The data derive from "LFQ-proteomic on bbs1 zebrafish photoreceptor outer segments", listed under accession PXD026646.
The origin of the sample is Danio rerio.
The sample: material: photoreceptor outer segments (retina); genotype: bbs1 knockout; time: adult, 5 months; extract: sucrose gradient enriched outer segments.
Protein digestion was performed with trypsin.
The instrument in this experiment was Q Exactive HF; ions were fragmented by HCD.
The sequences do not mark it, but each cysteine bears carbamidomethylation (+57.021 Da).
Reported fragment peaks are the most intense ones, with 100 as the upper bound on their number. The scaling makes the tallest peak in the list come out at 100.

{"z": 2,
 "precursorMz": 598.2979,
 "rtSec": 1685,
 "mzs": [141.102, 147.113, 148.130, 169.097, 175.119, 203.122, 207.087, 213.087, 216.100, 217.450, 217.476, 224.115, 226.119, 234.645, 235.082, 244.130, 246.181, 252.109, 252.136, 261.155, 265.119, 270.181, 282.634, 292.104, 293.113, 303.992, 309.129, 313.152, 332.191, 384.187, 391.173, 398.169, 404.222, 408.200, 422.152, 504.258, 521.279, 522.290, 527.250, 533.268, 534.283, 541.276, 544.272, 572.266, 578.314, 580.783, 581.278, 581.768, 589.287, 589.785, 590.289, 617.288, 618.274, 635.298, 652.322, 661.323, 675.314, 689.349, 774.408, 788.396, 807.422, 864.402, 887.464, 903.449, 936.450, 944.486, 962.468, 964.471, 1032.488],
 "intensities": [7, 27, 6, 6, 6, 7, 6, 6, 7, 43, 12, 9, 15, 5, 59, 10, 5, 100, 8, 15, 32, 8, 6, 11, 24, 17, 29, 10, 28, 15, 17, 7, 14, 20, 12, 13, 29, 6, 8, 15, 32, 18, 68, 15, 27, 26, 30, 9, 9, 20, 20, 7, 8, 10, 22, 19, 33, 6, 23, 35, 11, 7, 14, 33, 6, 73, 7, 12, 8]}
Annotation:
y1 +K	147.113
y2 +N	261.155
y3 +A	332.191
y5 +PD	544.272
y6 +M	675.314
y7 +I	788.396
y8 +V	887.464
y9 +G	944.486
y10++ +H	541.276
b2 +NH	252.109
b3 +G	309.129
b4 +V	408.200
b5 +I	521.279
b6 +M	652.322
b8 +PD	864.402
y2-NH3	244.130
y5-NH3	527.250
b2-NH3	235.082
b3-NH3	292.104
b4-NH3	391.173
b5-NH3	504.258
b5-H2O++	252.136
b6-NH3	635.298
a2	224.115
p-H2O++	589.287
p-NH3++	589.785
int. PD	213.087
int. GVI	270.181
int. PDAN	398.169
p-NH3++ iso1	590.289
Proposed peptides: {"NHGVIMPDANK": "firm, 99%"}
Modified residues: none | Calculated mass: 1194.5815 Da | Precursor error: -0.2 ppm | Bond coverage: 9 of 10 | From protein: Methylmalonate-semialdehyde/malonate-semialdehyde dehydrogenase [acylating], mitochondrial (aldh6a1, Q6DHT4) | Location: 278-288 | Protein's organism: Danio rerio